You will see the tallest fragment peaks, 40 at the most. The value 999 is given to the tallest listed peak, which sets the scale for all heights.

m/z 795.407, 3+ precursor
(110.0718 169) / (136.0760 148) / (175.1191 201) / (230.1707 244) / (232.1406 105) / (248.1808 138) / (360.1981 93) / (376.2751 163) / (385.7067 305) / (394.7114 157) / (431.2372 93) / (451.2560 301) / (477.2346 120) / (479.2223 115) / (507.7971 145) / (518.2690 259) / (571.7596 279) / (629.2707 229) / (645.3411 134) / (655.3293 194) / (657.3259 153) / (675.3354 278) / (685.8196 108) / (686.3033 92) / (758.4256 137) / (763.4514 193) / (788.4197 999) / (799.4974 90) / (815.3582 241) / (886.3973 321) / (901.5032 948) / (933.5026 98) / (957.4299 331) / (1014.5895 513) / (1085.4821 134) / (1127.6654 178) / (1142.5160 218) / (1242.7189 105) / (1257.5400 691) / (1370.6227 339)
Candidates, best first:
1. [TMT6plex]-C[Carbamidomethyl]SPTLLLLN[Deamidated]GQAAC[Carbamidomethyl]HSAQGR, 99%
Elemental formula: C96[13C]4H167N30[15N]O32S2
Bond coverage: 17 of 19
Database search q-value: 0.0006
Order not shown by the fragments: C1-S2, P3-T4
Fragment matches:
| m/z | ion |
|---|---|
| 788.42 | b5 |
| 901.50 | b6 |
| 1257.54 | y12 |
| 1014.59 | b7 |
| 1370.62 | y13 |
| 957.43 | y9 |
| 886.40 | y8 |
| 571.76 | y11^2 |
| 675.34 | b4 |
| 518.27 | y5 |
| 230.17 | cleaved tag |
| 815.36 | y7 |
| 629.27 | y12^2 |
| 1142.52 | y11 |
| 175.12 | y1 |
| 655.33 | y6 |
| 1127.67 | b8 |
| 110.07 | imm H |
| 657.33 | b4-H2O |
| 1085.48 | y10 |
| 477.23 | b2 |
| 479.22 | y9^2 |
| 685.82 | y13^2 |
| 232.14 | y2 |
| 431.24 | y4 |
| 360.20 | y3 |

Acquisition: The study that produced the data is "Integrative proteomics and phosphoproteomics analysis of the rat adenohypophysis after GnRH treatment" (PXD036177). In terms of species, the sample is from Rattus norvegicus. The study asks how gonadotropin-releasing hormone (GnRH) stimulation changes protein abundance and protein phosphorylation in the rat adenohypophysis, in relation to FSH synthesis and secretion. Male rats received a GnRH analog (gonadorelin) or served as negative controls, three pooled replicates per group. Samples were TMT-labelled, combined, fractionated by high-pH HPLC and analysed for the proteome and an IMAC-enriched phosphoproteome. Conditions of this sample: material: adenohypophysis; multiplexed conditions: negative control and GnRH (gonadorelin) treated. Digestion enzyme: trypsin. Instrument and fragmentation method: Q Exactive HF, HCD.